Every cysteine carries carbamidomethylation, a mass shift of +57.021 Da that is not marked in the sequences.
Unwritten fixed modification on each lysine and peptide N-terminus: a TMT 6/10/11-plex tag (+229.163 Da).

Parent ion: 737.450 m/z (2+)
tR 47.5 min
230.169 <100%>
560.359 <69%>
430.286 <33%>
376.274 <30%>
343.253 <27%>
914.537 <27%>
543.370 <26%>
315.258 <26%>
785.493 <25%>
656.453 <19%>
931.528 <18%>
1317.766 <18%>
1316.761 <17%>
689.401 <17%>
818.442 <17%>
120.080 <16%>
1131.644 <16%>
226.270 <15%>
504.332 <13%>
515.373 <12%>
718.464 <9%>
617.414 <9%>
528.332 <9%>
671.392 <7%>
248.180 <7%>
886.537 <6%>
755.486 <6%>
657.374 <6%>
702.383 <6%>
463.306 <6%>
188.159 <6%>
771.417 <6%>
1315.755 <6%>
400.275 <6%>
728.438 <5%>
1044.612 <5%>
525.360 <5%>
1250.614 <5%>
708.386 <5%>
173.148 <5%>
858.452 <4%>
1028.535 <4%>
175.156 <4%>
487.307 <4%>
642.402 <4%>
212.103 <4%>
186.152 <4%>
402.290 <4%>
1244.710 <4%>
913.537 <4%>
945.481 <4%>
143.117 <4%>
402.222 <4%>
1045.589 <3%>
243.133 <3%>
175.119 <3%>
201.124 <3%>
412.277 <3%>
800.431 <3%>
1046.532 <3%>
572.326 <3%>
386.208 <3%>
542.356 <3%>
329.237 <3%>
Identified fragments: 376.274 = y1; 463.306 = y2; 560.359 = y3; 689.401 = y4; 818.442 = y5; 931.528 = y6; 1044.612 = y7; 1131.644 = y8; 343.253 = b1; 430.286 = b2; 543.370 = b3; 656.453 = b4; 785.493 = b5; 914.537 = b6; 671.392 = y4-H2O; 800.431 = y5-H2O; 412.277 = b2-H2O; 525.360 = b3-H2O; 315.258 = a1; 402.290 = a2; 515.373 = a3; 886.537 = a6; 728.438 = precursor-H2O^2; 201.124 = int SI; 243.133 = int LE; 230.169 = cleaved tag
Best match: ISILEEPSK - 99%
Elemental formula: C61[13C]8H118N12[15N]2O20; Calculated mass: 1472.8856 Da; Explained intensity: 68%; Cleavages seen: 8 of 8; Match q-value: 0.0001; Organism: Homo sapiens; Observed mass: 1472.885 Da; Order not fixed by the main ion series: none

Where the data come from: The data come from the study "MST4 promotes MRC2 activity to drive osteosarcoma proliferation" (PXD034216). The sample was obtained from Homo sapiens. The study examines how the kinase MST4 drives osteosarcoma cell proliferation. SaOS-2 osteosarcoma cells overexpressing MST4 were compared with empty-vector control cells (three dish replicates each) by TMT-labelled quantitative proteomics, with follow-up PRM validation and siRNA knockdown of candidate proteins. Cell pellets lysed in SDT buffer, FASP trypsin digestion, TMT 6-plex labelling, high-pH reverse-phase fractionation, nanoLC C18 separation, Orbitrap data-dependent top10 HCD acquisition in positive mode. The sample: strain: SaOS-2; material: osteosarcoma cells; tmt mix: MST4 overexpression and empty vector control, three replicates each. Digestion was done with trypsin. MS instrument: Orbitrap Fusion | fragmentation: HCD.